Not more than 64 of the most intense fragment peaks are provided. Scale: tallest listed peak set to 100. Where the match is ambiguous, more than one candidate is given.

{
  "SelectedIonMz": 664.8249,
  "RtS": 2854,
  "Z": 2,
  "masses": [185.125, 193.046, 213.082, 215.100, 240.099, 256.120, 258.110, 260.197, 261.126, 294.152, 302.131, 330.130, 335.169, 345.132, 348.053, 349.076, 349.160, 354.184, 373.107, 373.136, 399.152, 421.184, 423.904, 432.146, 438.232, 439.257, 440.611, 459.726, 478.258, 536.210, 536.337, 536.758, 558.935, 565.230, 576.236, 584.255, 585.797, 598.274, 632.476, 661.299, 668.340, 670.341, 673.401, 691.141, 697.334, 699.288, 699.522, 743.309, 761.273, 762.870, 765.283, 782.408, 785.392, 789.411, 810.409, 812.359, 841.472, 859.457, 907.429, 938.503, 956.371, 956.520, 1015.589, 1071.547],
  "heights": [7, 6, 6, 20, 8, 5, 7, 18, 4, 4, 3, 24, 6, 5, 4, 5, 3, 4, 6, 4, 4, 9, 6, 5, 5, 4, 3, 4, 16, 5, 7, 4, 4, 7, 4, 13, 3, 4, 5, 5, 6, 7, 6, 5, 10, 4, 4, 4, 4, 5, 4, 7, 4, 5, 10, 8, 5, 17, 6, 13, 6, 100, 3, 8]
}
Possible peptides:
  [+43.0058]-DVDPGEHYIIK - probable, 85%
  something unlisted - unlikely, 15%
Modified residues: carbamylation on the N-terminus
Formula: C59H89N15O20
Calculated monoisotopic mass: 1327.6408 Da
Explained intensity: 42%
Cleavages seen: 7 of 10
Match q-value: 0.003
What each peak is:
* 260.20 = y2
* 536.34 = y4
* 673.40 = y5
* 859.46 = y7
* 956.52 = y8
* 1071.55 = y9
* 258.11 = b2
* 373.14 = b3
* 956.37 = b8
* 938.50 = y8-18
* 240.10 = b2-18
* 399.15 = internal-DPGE
* 421.18 = internal-PGEH
* 697.33 = internal-PGEHYI

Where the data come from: Species sampled: Rattus norvegicus. Recorded for this sample: strain: Sprague-Dawley; material: liver tissue. Digested with trypsin. Mass spectrometer: impact II.